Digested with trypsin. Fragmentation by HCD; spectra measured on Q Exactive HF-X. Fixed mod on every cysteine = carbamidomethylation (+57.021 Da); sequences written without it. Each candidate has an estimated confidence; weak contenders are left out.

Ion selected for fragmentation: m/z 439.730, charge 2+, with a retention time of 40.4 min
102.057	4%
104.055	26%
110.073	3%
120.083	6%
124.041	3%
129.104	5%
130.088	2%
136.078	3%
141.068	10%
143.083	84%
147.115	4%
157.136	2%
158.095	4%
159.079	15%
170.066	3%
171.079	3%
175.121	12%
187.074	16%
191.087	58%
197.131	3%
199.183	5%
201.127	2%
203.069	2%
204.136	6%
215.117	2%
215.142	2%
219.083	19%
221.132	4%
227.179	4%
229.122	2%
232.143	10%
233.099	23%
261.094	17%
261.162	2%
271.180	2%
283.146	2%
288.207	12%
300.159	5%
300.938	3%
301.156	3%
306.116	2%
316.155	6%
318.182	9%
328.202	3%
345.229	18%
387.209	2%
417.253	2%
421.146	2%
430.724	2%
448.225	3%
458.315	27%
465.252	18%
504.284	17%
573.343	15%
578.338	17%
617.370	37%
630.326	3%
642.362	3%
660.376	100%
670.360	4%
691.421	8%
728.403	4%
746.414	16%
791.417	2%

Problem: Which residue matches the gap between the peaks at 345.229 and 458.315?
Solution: The spacing of 113.086 matches leucine or isoleucine (L/I), whose residue mass is 113.084.

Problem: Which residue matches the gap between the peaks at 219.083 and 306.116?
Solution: A gap of 87.033 fits serine (S), residue mass 87.032.

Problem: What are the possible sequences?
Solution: SMSDIIGR - 99%

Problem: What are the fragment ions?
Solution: 104.055 -> imm. M; 158.095 -> y1-NH3+; 175.121 -> y1+; 191.087 -> a2+; 199.183 -> II-CO internal; 201.127 -> DI-CO internal; 203.069 -> SD internal; 215.117 -> y2-NH3+; 219.083 -> b2+; 227.179 -> II internal; 229.122 -> DI internal; 232.143 -> y2+; 306.116 -> b3+; 316.155 -> SDI internal; 328.202 -> y3-NH3+; 345.229 -> y3+; 387.209 -> y7-H2O++; 421.146 -> b4+; 430.724 -> precursor-H2O++; 458.315 -> y4+; 573.343 -> y5+; 642.362 -> y6-H2O+; 660.376 -> y6+; 791.417 -> y7+
Looks chimeric with: GEILFNGK/2 at m/z 439.25, with 147.115 -> y1+; 187.074 -> b2+; 204.136 -> y2+; 300.159 -> b3+; 318.182 -> y3+; 465.252 -> y4+; 578.338 -> y5+; 691.421 -> y6+